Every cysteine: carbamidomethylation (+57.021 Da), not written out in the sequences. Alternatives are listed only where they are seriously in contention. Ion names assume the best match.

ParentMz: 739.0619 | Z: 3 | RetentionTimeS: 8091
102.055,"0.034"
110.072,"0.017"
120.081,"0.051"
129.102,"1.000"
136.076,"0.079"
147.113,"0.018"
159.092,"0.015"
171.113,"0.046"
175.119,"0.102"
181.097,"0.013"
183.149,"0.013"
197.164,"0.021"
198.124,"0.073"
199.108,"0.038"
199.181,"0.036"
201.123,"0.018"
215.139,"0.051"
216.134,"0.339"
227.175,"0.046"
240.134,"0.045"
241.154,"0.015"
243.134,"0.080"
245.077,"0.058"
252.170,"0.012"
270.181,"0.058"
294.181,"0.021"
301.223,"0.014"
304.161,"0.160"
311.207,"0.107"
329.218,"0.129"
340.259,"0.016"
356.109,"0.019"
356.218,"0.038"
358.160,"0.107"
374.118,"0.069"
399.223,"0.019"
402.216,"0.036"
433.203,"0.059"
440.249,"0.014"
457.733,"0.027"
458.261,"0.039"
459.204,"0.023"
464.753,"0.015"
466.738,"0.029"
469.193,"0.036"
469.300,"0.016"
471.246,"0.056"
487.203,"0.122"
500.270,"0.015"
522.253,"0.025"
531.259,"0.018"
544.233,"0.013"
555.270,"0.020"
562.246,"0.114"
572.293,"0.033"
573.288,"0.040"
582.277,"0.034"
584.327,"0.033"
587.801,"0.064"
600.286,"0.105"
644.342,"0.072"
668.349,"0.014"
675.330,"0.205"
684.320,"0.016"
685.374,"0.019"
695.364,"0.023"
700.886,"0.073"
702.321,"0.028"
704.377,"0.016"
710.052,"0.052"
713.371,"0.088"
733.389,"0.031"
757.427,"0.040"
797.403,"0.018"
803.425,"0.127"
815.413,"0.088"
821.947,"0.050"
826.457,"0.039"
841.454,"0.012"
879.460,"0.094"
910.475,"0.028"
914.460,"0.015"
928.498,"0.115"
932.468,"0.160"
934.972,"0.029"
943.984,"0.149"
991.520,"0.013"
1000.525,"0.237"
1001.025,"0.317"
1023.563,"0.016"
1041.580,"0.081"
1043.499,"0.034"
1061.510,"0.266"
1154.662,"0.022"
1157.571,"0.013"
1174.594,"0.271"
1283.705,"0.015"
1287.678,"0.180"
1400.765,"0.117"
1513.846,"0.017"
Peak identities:
m/z 216.134: b2
m/z 1001.025: y16++ isotope
m/z 1174.594: y9
m/z 1061.510: y8
m/z 1000.525: y16++
m/z 675.330: y5
m/z 1287.678: y10
m/z 304.161: y2
m/z 932.468: y7
m/z 943.984: y15++
m/z 329.218: b3
m/z 803.425: y6
m/z 487.203: int(LEDE)
m/z 1400.765: y11
m/z 928.498: b8
m/z 562.246: y4
m/z 311.207: b3-H2O
m/z 358.160: int(LED)
m/z 175.119: y1
m/z 879.460: y14++
m/z 815.413: b7
m/z 1041.580: b9
m/z 243.134: int(LE)
m/z 198.124: b2-H2O
m/z 700.886: y11++
m/z 644.342: y10++
m/z 374.118: int(EDE)
m/z 587.801: y9++
m/z 433.203: y3
m/z 245.077: int(ED)
m/z 471.246: int(DEIL)
m/z 710.052: y17+++
m/z 215.139: int(LE-CO)
m/z 821.947: y13++
m/z 227.175: int(IL)
m/z 573.288: b5
m/z 757.427: y12++
m/z 458.261: b4
m/z 199.108: b2-NH3
m/z 356.218: int(EIL)
m/z 402.216: y6++
m/z 199.181: int(IL-CO)
m/z 102.055: E immonium
m/z 1043.499: y8-H2O
m/z 733.389: p-NH3+++
m/z 466.738: y7++
m/z 934.972: y15-H2O++
m/z 457.733: y7-H2O++
m/z 522.253: y8-H2O++
m/z 1154.662: b10
m/z 356.109: int(EDE-H2O)
m/z 797.403: b7-H2O
m/z 531.259: y8++
m/z 1513.846: y12
m/z 469.300: int(EILL)
m/z 684.320: b6-H2O
m/z 340.259: int(ILL)
m/z 1023.563: b9-H2O
m/z 464.753: b8++
m/z 500.270: int(LEEK)
m/z 1283.705: b11
m/z 914.460: y7-H2O
m/z 440.249: b4-H2O
m/z 301.223: a3
m/z 1157.571: y9-NH3
m/z 991.520: y16-H2O++
m/z 544.233: y4-H2O
Peptide matches:
  SKLEDEILLLEEKLEEER (confidence 99%)
Modifications: none; Chemical formula: C96H163N23O36; Precursor mass error: +0.3 ppm; Explained intensity: 72%; Cleavages seen: 17 of 17; Protein's organism: Mus musculus; Order not fixed by the main ion series: none

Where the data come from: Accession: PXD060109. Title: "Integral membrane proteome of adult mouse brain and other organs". This one is from Mus musculus. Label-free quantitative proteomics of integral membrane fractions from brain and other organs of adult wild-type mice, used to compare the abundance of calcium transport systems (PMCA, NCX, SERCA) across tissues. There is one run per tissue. Conditions of this sample: genotype: wild type; material: intestine; extract: integral membrane fraction (carbonate-extracted); time: adult. enzyme=trypsin.